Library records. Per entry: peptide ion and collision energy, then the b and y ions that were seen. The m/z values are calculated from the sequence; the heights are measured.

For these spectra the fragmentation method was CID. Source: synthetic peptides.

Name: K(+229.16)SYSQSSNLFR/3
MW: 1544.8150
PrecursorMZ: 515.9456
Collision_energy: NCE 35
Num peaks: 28
175.119 35 y1
223.152 2 b2^2
275.161 3 y4^2
304.684 8 b3^2
318.677 2 y5^2
322.187 47 y2
348.200 34 b4^2
362.193 6 y6^2
412.229 55 b5^2
426.222 29 y7^2
435.271 21 y3
445.297 26 b2
455.745 61 b6^2
469.738 27 y8^2
499.261 55 b7^2
549.314 19 y4
551.270 16 y9^2
556.283 18 b8^2
594.786 6 y10^2
608.361 50 b3
612.825 84 b9^2
636.346 100 y5
686.359 66 b10^2
695.393 71 b4
723.378 74 y6
823.451 5 b5
851.437 15 y7
938.469 5 y8

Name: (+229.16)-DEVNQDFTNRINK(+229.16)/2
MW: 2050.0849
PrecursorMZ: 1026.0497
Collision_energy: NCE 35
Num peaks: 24
345.197 6 b1
376.276 33 y1
474.240 11 b2
490.319 6 y2
561.335 56 y7^2
573.308 6 b3
603.403 6 y3
687.351 11 b4
724.852 17 b10^2
759.504 6 y4
781.394 6 b11^2
789.433 17 y11^2
815.410 11 b5
838.416 17 b12^2
853.955 100 y12^2
873.547 6 y5
930.437 83 b6
974.594 11 y6
1121.663 72 y7
1236.690 6 y8
1478.791 11 y10
1577.860 6 y11
1675.824 6 b12
1706.902 6 y12

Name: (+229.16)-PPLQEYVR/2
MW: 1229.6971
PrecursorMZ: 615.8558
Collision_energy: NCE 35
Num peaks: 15
175.119 6 y1
274.187 2 y2
327.223 2 b1
424.276 2 b2
437.251 46 y3
452.748 2 y7^2
537.360 32 b3
566.293 11 y4
665.418 28 b4
694.352 7 y5
794.461 100 b5
807.436 5 y6
904.489 55 y7
957.524 48 b6
1056.593 47 b7

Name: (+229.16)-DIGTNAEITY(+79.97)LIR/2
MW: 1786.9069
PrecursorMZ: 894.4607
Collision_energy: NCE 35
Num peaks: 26
288.203 4 y2
345.197 100 b1
401.287 12 y3
458.281 51 b2
515.303 23 b3
529.768 1 y8^2
616.350 22 b4
644.317 17 y4
665.824 4 y11^2
722.366 2 y12^2
730.393 57 b5
745.364 43 y5
801.430 47 b6
858.448 80 y6
930.473 94 b7
987.491 21 y7
1043.557 65 b8
1058.528 54 y8
1144.605 15 b9
1172.571 35 y9
1273.619 23 y10
1330.640 74 y11
1387.634 8 b10
1443.724 65 y12
1500.719 17 b11
1613.802 37 b12

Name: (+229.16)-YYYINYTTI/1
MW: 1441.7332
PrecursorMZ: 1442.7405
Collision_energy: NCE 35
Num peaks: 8
556.297 23 b2
719.360 53 b3
832.444 59 b4
946.487 73 b5
1050.514 2 y8
1109.551 100 b6
1210.598 80 b7
1311.646 40 b8

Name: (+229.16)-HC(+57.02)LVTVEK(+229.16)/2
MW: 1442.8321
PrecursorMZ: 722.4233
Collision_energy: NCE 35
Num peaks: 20
353.221 2 y4^2
367.229 26 b1
370.210 2 b4^2
376.276 34 y1
420.734 4 b5^2
459.297 3 y6^2
505.318 39 y2
527.260 32 b2
534.789 2 b7^2
539.312 3 y7^2
604.387 31 y3
640.344 48 b3
705.434 100 y4
739.412 37 b4
804.503 41 y5
840.460 18 b5
917.587 32 y6
939.528 24 b6
1068.571 24 b7
1077.618 51 y7

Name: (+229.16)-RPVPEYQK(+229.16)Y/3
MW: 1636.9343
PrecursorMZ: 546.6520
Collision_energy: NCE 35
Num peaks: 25
182.081 4 y1
193.639 2 b1^2
242.166 2 b2^2
291.700 11 b3^2
334.202 2 y3^2
340.226 8 b4^2
386.271 8 b1
404.748 73 b5^2
415.734 3 y4^2
480.255 4 y5^2
483.324 3 b2
486.279 100 b6^2
528.782 18 y6^2
539.339 36 y2
550.309 5 b7^2
582.393 9 b3
667.398 28 y3
728.937 10 b8^2
808.488 12 b5
830.461 29 y4
959.504 3 y5
971.551 4 b6
1056.556 9 y6
1099.610 3 b7
1252.677 2 y8

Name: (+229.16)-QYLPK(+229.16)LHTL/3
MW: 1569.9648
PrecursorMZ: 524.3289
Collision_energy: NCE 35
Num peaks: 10
233.150 4 y2
358.229 4 b1
370.208 4 y3
469.305 7 y6^2
483.293 2 y4
544.847 32 b5^2
601.389 100 b6^2
634.376 10 b3
669.919 31 b7^2
937.603 1 y6